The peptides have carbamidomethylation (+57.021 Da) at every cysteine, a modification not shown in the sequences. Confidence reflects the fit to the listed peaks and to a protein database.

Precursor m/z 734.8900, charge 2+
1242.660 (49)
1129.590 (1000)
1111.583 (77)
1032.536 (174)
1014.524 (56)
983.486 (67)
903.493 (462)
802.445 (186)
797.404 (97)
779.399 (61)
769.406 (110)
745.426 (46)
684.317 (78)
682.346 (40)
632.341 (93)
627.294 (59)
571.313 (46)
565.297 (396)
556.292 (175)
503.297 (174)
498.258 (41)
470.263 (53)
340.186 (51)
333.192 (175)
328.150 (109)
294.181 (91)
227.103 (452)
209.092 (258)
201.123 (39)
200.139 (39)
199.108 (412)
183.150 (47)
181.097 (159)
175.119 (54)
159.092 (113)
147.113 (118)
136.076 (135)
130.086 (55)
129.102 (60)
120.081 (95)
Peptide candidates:
1. EPIPETGLEGLWK	50%
2. EPIPETGIEGLWK	50%
I/L variants: identical fragment masses.
Observed mass: 1467.765 Da
Marked peaks under the best match:
1242.660 (49) unknown
1129.590 (1000) y10
1111.583 (77) y10-H2O
1032.536 (174) y9
1014.524 (56) y9-H2O
983.486 (67) unknown
903.493 (462) y8
802.445 (186) y7
797.404 (97) unknown
779.399 (61) unknown
769.406 (110) unknown
745.426 (46) y6
684.317 (78) unknown
682.346 (40) unknown
632.341 (93) y5
627.294 (59) PETGLE internal
571.313 (46) unknown
565.297 (396) y10++
556.292 (175) y10-H2O++
503.297 (174) y4
498.258 (41) PETGL internal
470.263 (53) unknown
340.186 (51) b3
333.192 (175) y2
328.150 (109) PET internal
294.181 (91) unknown
227.103 (452) b2
209.092 (258) b2-H2O
201.123 (39) unknown
200.139 (39) unknown
199.108 (412) a2
183.150 (47) unknown
181.097 (159) unknown
175.119 (54) unknown
159.092 (113) imm(W)
147.113 (118) y1
136.076 (135) unknown
130.086 (55) y1-NH3
129.102 (60) y1-H2O
120.081 (95) unknown

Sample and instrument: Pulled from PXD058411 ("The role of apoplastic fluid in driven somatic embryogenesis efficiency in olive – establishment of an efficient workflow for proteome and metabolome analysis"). The sample was prepared from Olea europaea subsp. europaea. Experimental condition: strain: cultivar Galega vulgar, embryogenic line; material: conditioned culture medium (secretome). Protein digestion was performed with trypsin. Measured on Orbitrap Exploris 240.